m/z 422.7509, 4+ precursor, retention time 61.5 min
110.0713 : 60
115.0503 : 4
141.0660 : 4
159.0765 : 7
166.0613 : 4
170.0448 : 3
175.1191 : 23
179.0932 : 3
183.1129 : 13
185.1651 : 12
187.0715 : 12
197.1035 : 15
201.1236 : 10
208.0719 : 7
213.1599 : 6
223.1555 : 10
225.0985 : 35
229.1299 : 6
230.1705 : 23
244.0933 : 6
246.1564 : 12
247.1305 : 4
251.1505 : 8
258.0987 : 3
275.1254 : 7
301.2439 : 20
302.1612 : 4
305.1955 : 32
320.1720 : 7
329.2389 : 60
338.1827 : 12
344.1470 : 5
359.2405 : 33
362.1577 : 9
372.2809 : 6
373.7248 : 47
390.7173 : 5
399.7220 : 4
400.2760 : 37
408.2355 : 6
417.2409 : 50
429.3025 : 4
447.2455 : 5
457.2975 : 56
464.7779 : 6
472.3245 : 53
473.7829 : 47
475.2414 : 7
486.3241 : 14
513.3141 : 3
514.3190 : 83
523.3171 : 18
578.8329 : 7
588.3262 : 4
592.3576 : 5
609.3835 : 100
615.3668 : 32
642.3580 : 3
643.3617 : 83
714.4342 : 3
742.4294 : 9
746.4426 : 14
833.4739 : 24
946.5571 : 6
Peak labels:
y1 +R: 175.1191
y2 +A: 246.1564
y3 +I: 359.2405
y4 +I: 472.3245
y5 +H: 609.3835
y5^2: 305.1955
y6 +H: 746.4426
y6^2: 373.7248
y7 +S: 833.4739
y7^2: 417.2409
y8 +L: 946.5571
y8^2: 473.7829
y9^2 +V: 523.3171
b1 +(+229.16)-V: 329.2389
b2 +A: 400.2760
b3 +G: 457.2975
b4 +G: 514.3190
b5 +E: 643.3617
b6 +V: 742.4294
y2-NH3: 229.1299
y5-NH3: 592.3576
y7-H2O^2: 408.2355
y8-H2O^2: 464.7779
y10-H2O^2: 578.8329
a1: 301.2439
a2: 372.2809
a3: 429.3025
a4: 486.3241
a5: 615.3668
a6: 714.4342
int. GG: 115.0503
int. GE-CO: 159.0765
int. LS-H2O: 183.1129
int. VL-CO: 185.1651
int. GE: 187.0715
int. SH-CO: 197.1035
int. LS: 201.1236
int. VL: 213.1599
int. HI-CO: 223.1555
int. SH: 225.0985
int. GGE: 244.0933
int. HH-CO: 247.1305
int. HI: 251.1505
int. HH: 275.1254
int. LSH-H2O: 320.1720
int. LSH: 338.1827
int. SHH-H2O: 344.1470
int. SHH: 362.1577
int. LSHH: 475.2414
imm. H: 110.0713
cleaved tag: 230.1705
Best candidate: (+229.16)-VAGGEVLSHHIIAR
Certainty: 99%
PTMs: a TMT 6/10/11-plex tag on the N-terminus; Molecular formula: C72[13C]4H127N22[15N]O20; Share of listed intensity explained: 96%; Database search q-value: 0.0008; Protein match: Carboxysome shell protein CcmK2 (ccmK2, Q03511); Taxon: Synechococcus elongatus; Precursor neutral mass: 1686.974 Da

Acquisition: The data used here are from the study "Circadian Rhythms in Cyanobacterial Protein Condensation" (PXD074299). Origin (species): Synechococcus elongatus PCC 7942 = FACHB-805. The sample: strain: PCC 7942; time: dawn; extract: insoluble pellet fraction. Peptides were produced with trypsin as the protease. Fragmentation: HCD; instrument: Orbitrap Fusion Lumos.